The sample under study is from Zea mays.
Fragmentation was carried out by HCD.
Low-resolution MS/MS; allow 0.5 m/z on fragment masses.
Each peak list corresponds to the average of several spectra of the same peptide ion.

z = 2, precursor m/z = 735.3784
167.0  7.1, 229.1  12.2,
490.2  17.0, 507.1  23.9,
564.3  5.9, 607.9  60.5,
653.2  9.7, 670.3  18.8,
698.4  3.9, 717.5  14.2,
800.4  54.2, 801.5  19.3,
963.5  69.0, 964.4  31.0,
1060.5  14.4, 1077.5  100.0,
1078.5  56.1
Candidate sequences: {"PGTHNYLNDLVAR": "strong"}
Modifications: none; Residues whose order the peaks leave open: P1-T3, L7-R13
Identified fragments:
ion	m/z
y7	800.4
y8	963.5
y9	1077.5
y10²⁺	607.9
b5	507.1
b6	670.3
y2-NH3	229.1
y9-NH3	1060.5
b5-NH3	490.2
b6-NH3	653.2
y7 13C	801.5
y8 13C	964.4
y9 13C	1078.5